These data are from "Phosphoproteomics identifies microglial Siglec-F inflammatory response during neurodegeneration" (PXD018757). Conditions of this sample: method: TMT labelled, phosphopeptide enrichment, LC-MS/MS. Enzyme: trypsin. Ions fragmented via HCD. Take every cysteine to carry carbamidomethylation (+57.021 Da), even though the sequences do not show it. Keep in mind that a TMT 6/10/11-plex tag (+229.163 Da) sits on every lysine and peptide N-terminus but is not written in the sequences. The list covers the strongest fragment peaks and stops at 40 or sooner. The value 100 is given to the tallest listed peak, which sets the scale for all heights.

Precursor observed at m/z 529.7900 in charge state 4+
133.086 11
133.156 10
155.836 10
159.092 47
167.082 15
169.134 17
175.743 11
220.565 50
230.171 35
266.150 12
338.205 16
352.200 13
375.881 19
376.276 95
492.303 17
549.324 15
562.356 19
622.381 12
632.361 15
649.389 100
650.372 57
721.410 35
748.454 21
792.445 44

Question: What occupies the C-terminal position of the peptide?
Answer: K, lysine.

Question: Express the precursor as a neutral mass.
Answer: Evaluating 4 × (m/z − 1.00728) gives 2115.131 Da.

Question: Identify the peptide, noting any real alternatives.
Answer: VYGTAAVNS[+79.9663]PVVSWK
ID confidence: 99%

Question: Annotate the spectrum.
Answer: y3+ 649.389, y1+ 376.276, b4+ 650.372, immonium W 159.092, b6+ 792.445, whole tag 230.171, b5+ 721.410, y4+ 748.454, y2+ 562.356, b2+ 492.303, b3+ 549.324, b4-H2O+ 632.361, a4+ 622.381